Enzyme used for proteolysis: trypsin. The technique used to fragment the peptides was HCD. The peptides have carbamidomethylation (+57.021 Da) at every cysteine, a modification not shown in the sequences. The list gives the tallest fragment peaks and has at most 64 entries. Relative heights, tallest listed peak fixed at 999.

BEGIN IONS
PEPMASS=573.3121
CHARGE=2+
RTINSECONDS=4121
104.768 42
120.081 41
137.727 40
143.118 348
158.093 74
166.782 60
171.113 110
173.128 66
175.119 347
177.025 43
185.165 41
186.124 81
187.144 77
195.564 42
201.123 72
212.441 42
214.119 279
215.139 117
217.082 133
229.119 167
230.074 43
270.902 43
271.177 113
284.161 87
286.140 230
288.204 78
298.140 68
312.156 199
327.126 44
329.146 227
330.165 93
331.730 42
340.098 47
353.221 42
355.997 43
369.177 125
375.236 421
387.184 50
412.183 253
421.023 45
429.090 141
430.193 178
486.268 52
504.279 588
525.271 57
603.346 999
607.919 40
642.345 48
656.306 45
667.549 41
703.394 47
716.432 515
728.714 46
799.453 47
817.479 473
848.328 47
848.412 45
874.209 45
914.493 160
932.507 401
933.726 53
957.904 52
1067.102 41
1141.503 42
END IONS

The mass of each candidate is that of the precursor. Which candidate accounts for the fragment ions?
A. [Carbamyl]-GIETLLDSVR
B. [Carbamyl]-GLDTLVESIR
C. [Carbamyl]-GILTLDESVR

Chosen: B ([Carbamyl]-GLDTLVESIR). Matching b and y ions: 3 for A, 12 for B and 3 for C.

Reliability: high
Peak labels:
158.093	y_1-NH3+
173.128	internal SI-CO
175.119	y_1+
186.124	a_2+
187.144	internal TL-CO
201.123	internal SI
214.119	b_2+
215.139	internal TL
217.082	internal DT
229.119	internal LD
271.177	y_2-NH3+
288.204	y_2+
312.156	internal LDT-H2O
329.146	b_3+
330.165	internal LDT
375.236	y_3+
412.183	b_4-H2O+
430.193	b_4+
486.268	y_4-H2O+
504.279	y_4+
525.271	b_5-H2O+
603.346	y_5+
642.345	b_6+
716.432	y_6+
817.479	y_7+
914.493	y_8-H2O+
932.507	y_8+